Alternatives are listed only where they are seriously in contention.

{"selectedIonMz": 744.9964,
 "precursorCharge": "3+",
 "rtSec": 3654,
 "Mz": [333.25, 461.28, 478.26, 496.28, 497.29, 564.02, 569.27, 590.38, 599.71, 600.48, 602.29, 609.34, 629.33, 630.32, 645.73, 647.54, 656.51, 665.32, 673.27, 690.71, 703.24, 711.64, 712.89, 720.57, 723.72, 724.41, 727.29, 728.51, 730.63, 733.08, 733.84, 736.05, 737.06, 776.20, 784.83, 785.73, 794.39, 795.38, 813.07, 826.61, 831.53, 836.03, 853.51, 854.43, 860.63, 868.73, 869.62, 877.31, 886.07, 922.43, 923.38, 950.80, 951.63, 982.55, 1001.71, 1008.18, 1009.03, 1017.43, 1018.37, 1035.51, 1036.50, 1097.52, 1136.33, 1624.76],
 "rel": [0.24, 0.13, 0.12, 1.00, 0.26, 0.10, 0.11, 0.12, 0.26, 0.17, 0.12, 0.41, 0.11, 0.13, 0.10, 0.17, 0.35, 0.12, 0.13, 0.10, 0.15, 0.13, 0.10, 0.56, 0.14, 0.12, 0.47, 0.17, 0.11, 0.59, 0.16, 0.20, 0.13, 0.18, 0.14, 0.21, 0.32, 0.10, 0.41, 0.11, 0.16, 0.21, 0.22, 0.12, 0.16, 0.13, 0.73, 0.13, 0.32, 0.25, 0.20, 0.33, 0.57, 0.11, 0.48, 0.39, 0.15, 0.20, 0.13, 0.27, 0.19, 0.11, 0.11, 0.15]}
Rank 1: AEDFTTEQITDEDELYTGR
How sure: near certain
PTMs: none
Theoretical neutral mass: 2231.9706 Da
Explained intensity: 60%
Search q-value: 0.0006
Precursor neutral mass: 2231.967 Da
Order not fixed by the main ion series: A1-F4, D13-E14, G18-R19
Assignments:
y4	496.28
b15++	869.62
y12++	720.57
b17++	1001.71
y5	609.34
b14++	813.07
y17-H2O++	1008.18
y11++	656.51
b16++	950.80
y15++	886.07
b7	794.39
b9	1035.51
y10++	599.71
y4 isotope	497.29
b8	922.43
y3	333.25
y7	853.51
y17++ or b9-H2O	1017.43
b9 isotope	1036.50
y11-H2O++	647.54
b15-H2O++	860.63
b14	1624.76
y13++	784.83
y7 isotope	854.43
b6	665.32
y4-H2O	478.26
y8	982.55
y14-H2O++	826.61
y9	1097.52
b12++	690.71
b7 isotope	795.38

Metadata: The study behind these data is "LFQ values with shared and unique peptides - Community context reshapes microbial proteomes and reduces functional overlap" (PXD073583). Synthetic consortia of gut-derived bacteria were grown as single cultures, pairwise cultures and four-member communities in YCFA medium with wheat straw fiber or fructose as the carbon source. Proteomes of cell pellets and supernatants were profiled to test how community partners, versus carbon source, shape each species' protein abundance and functional overlap. The proteins had been digested by trypsin. Fragmentation method: CID. Fragments were measured at unit resolution, so match them within 0.5 m/z.